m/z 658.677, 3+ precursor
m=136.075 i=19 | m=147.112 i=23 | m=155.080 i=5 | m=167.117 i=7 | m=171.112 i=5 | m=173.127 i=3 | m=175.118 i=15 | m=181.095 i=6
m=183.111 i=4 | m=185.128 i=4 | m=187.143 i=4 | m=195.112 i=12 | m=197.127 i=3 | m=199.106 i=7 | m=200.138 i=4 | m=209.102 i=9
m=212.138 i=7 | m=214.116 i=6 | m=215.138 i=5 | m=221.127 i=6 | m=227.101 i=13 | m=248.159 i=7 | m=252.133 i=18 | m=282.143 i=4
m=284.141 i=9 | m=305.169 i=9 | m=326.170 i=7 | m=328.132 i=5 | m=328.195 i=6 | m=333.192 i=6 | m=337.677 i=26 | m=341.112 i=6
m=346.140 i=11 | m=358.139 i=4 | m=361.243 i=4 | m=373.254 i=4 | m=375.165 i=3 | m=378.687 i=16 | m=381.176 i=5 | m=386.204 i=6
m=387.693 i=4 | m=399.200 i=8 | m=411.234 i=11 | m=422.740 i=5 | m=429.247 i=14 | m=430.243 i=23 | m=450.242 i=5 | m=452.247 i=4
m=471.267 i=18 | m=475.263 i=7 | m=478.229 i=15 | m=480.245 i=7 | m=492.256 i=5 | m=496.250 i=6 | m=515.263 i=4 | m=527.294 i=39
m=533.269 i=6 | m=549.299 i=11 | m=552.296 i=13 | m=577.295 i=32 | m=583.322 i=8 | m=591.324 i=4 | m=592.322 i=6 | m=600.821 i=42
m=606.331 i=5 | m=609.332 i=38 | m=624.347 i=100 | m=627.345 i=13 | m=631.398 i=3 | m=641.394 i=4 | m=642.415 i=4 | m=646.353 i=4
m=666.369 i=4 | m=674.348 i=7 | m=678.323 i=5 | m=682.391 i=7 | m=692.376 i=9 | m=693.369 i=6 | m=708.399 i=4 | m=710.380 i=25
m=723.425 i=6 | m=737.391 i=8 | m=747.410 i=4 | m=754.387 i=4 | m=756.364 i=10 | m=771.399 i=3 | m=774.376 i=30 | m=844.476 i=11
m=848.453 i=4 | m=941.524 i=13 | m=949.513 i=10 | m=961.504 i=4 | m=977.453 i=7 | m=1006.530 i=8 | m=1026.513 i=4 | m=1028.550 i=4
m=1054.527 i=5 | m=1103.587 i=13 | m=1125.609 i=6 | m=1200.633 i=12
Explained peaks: 147.112 is y1 +K | 333.192 is y2 +W | 430.243 is y3 +P | 527.294 is y4 +P | 624.347 is y5 +P | 723.425 is y6 +V | 949.513 is y8 +PE | 475.263 is y8^2 | 1006.530 is y9 +G | 1103.587 is y10 +P | 552.296 is y10^2 | 1200.633 is y11 +P | 600.821 is y11^2 | 674.348 is y12^2 +M[Oxidation] | 200.138 is b2 +KA | 328.195 is b3 +Q | 429.247 is b4 +T | 627.345 is b6 +PT | 774.376 is b7 +M[Oxidation] | 387.693 is b7^2 | 183.111 is b2-NH3 | 411.234 is b4-H2O | 609.332 is b6-H2O | 305.169 is b6-H2O^2 | 710.380 is b7-CH4SO | 756.364 is b7-H2O | 378.687 is b7-H2O^2 | 961.504 is b10-CH4SO | 155.080 is int. PG | 167.117 is int. PP-CO | 171.112 is int. TP-CO | 181.095 is int. TP-H2O | 195.112 is int. PP | 197.127 is int. VP | 199.106 is int. TP | 227.101 is int. PE | 252.133 is int. PPG | 284.141 is int. PW | 326.170 is int. PEV | 328.132 is int. PTM[Oxidation]-H2O | 346.140 is int. PTM[Oxidation] | 381.176 is int. PGPE | 478.229 is int. PPGPE | 480.245 is int. PGPEV | 577.295 is int. PPGPEV
Possible identities:
#1 KAQTPTM[Oxidation]PPGPEVPPPWK (0.99)
Elemental formula: C91H140N22O25S | Monoisotopic mass: 1973.0081 Da

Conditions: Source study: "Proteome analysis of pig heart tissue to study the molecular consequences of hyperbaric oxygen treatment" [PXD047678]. The sample comes from Sus scrofa domesticus. Sample conditions: material: heart tissue (left ventricle); treatment: control (normobaric ventilation); extract: Triton X-100 soluble supernatant. enzyme=trypsin. Acquired on Q Exactive with HCD.